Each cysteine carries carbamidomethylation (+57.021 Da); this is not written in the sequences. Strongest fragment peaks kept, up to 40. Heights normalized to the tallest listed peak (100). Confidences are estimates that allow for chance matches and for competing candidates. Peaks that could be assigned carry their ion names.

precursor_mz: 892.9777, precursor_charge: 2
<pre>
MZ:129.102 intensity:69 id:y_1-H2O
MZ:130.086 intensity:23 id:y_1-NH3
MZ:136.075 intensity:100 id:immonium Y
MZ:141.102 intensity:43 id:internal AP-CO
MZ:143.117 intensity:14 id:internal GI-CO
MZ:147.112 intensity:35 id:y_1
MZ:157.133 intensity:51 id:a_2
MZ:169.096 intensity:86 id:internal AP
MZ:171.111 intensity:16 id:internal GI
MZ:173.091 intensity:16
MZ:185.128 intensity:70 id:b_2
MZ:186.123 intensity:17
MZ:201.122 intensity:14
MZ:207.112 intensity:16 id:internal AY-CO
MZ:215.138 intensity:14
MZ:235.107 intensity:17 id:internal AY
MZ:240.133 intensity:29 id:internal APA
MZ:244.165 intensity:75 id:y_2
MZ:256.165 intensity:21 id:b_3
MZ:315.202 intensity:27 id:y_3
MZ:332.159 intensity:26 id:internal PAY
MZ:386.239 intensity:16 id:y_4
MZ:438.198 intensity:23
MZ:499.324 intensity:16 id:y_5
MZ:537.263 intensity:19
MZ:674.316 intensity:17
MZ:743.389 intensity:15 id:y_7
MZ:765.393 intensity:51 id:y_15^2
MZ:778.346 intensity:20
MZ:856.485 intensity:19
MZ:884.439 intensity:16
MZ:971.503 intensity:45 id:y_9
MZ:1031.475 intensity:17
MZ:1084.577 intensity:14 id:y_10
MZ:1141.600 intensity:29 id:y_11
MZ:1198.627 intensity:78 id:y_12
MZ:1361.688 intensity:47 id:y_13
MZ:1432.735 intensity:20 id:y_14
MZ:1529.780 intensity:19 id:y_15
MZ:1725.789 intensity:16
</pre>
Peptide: AIAPAYGGIN(deam)LEDIAAPK
Confidence in the match: 0.99
Could also be: none in contention
Modified residues: deamidation on N10
Chemical formula: C81H129N19O26
Precursor mass error: +2.9 ppm
Share of listed intensity explained: 84%
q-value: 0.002
Order not fixed by the main ion series: A1-I2, N10-L11, E12-D13

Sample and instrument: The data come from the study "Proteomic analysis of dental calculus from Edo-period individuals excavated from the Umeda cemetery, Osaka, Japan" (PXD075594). Conditions of this sample: organism: Homo sapiens; material: dental calculus (archaeological). Enzyme: trypsin. MS instrument: Q Exactive Plus | fragmentation: HCD.